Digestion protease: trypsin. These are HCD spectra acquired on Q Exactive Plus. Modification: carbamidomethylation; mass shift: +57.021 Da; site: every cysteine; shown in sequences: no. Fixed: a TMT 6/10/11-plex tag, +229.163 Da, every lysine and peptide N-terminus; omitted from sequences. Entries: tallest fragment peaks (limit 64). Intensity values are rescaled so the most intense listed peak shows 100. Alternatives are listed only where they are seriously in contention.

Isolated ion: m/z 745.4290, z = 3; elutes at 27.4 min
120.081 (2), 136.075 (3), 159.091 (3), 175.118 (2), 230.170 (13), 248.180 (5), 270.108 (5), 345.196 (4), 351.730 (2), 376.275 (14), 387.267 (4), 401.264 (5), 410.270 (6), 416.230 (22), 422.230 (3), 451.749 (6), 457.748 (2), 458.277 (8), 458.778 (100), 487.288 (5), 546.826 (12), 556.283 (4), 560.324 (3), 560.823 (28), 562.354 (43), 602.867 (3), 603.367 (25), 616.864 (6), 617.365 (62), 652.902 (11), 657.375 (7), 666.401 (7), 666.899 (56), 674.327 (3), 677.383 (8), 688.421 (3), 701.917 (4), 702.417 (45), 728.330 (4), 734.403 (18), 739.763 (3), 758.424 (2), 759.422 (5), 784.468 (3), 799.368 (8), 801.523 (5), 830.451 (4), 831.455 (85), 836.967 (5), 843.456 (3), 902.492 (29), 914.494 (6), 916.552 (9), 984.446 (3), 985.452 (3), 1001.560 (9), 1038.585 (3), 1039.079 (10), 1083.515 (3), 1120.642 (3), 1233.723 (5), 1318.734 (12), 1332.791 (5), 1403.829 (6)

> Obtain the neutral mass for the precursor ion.
It is 2233.265 Da, since (m/z − 1.00728) × 3 gives that value.

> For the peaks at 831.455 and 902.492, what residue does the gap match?
Difference 71.037, in line with alanine (A) (residue mass 71.037).

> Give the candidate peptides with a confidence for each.
DKVN[+0.9840]GFLVAPGDWK - almost certain

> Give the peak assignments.
120.081 = imm F, 159.091 = imm W, 230.170 = intact tag, 270.108 = internal PGD, 345.196 = b1, 351.730 = b2++, 376.275 = y1, 401.264 = b3++, 416.230 = y5++, 451.749 = y6++, 458.778 = b4++, 487.288 = b5++, 560.823 = b6++, 562.354 = y2, 617.365 = b7++, 666.899 = b8++, 677.383 = y3, 702.417 = b9++, 734.403 = y4, 801.523 = b3, 831.455 = y5, 836.967 = b12++, 902.492 = y6, 916.552 = b4, 1001.560 = y7, 1120.642 = b6, 1233.723 = b7, 1318.734 = y10, 1332.791 = b8, 1403.829 = b9

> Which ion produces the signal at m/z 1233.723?
You are looking at b7 at m/z 1233.723, which corresponds to the first 7 residues (DKVNGFL), charge 1+.

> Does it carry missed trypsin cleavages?
1, on the C-terminal side of K2.